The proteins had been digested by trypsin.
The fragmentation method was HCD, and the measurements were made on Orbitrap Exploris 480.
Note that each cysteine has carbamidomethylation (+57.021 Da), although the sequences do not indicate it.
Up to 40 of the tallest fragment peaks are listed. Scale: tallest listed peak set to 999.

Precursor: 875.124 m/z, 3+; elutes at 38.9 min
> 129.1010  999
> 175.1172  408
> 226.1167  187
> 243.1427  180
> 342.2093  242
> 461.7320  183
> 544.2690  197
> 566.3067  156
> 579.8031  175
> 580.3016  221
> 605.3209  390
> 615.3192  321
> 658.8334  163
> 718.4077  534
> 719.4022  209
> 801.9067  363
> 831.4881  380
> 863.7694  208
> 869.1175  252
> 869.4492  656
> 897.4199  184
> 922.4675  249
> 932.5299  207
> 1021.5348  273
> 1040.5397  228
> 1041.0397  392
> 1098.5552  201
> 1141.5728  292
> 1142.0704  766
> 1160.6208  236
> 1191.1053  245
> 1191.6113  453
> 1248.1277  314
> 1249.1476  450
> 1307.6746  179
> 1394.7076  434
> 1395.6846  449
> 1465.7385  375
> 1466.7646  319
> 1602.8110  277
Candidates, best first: {"KNVSDGIAHVHASFNNTIITITDR": "secure"}
PTMs: none
Calculated monoisotopic mass: 2622.3514 Da
Explained intensity: 75%
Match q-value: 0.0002
Order not shown by the fragments: S4-D5, G6-H9, T20-D23
Peak labels:
| m/z | ion |
|---|---|
| 1142.07 | y21(2+) 13C |
| 869.45 | p-17(3+) |
| 718.41 | y6 |
| 1191.61 | y22(2+) 13C |
| 1394.71 | y12 |
| 175.12 | y1 |
| 1041.04 | y19(2+) 13C |
| 605.32 | y5 |
| 831.49 | y7 |
| 1465.74 | y13 |
| 801.91 | y14(2+) |
| 615.32 | b12(2+) |
| 1248.13 | y23(2+) |
| 1141.57 | y21(2+) |
| 1602.81 | y14 |
| 1021.53 | b10 |
| 869.12 | p-18(3+) |
| 922.47 | b9 |
| 1191.11 | y22(2+) |
| 342.21 | b3 |
| 1160.62 | y10 |
| 1040.54 | y19(2+) |
| 580.30 | b11(2+) 13C |
| 932.53 | y8 |
| 544.27 | b5 |
| 226.12 | b2-17 |
| 461.73 | b9(2+) |
| 243.14 | b2 |
| 1307.67 | y11 |
| 579.80 | b11(2+) |
| 658.83 | b13(2+) |